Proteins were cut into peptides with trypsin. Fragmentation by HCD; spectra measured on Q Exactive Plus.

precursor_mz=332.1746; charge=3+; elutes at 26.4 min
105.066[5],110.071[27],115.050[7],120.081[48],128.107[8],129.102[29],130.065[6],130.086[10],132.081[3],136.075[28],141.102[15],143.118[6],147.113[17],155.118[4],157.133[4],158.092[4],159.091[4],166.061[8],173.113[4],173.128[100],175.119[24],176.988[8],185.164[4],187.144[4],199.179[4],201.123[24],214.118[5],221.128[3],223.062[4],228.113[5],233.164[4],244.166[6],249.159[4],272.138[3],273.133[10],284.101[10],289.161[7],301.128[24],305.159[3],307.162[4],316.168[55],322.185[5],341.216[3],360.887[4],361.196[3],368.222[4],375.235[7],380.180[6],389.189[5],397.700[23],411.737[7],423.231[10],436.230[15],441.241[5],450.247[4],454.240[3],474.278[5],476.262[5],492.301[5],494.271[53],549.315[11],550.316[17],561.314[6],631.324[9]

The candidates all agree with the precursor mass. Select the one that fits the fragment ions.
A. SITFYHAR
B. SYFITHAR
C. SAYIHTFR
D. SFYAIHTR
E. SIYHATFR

E = SIYHATFR.

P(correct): 99%
Peak assignments: 110.071: imm(H) | 120.081: imm(F) | 136.075: imm(Y) | 158.092: y(1)-NH3 | 173.128: a(2) | 175.119: y(1) | 201.123: b(2) | 273.133: int. YH-CO | 301.128: int. YH | 305.159: y(2)-NH3 | 307.162: y(5)-H2O^2+ | 316.168: y(5)^2+ | 322.185: y(2) | 389.189: y(6)-NH3^2+ | 397.700: y(6)^2+ | 423.231: y(3) | 454.240: y(7)^2+ | 476.262: y(4)-H2O | 494.271: y(4) | 631.324: y(5)